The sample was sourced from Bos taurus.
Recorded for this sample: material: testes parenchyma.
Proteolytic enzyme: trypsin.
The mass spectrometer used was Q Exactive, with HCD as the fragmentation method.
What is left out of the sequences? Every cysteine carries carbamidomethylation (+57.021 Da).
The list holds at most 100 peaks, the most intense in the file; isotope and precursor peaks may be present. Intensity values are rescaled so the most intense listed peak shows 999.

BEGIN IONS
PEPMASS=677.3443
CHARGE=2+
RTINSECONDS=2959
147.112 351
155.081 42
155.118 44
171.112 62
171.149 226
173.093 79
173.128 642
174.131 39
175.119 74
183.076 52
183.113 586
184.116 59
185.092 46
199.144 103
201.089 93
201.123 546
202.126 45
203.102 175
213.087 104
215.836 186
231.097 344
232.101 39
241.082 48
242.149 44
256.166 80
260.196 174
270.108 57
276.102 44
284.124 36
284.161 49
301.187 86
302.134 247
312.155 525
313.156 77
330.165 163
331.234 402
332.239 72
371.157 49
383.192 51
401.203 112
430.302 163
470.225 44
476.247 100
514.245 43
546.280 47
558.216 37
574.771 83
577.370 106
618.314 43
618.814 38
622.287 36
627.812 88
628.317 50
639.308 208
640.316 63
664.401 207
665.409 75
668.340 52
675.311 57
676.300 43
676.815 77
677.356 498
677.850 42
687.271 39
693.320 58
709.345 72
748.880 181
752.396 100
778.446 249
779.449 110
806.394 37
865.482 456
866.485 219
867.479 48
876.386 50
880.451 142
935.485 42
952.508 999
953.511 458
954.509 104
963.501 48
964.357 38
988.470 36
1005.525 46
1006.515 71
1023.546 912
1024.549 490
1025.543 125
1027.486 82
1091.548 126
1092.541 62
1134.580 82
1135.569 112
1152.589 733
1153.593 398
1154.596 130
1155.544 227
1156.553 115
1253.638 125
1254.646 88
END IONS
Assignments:
- 175.119: y1 +R
- 476.247: y4 +SVD
- 639.308: y5 +Y
- 752.396: y6 +L
- 880.451: y7 +Q
- 1027.486: y8 +M[Oxidation]
- 514.245: y8²⁺
- 1155.544: y10 +GA
- 627.812: y11²⁺ +V
- 199.144: b2 +VV
- 256.166: b3 +G
- 622.287: y5-NH3
- 1091.548: y10-CH4SO
- 171.149: a2
- 668.340: p-H2O²⁺
- 628.317: y11²⁺+i
- 640.316: y5+i
- 1156.553: y10+i
Leading candidate: VVGAM[Oxidation]QLYSVDR (probable)
PTMs: oxidation on M5; Monoisotopic mass: 1352.6758 Da; Mass error: -1.3 ppm; Explained intensity: 12%; Backbone bonds with an ion: 9 of 11; Order not shown by the fragments: S9-D11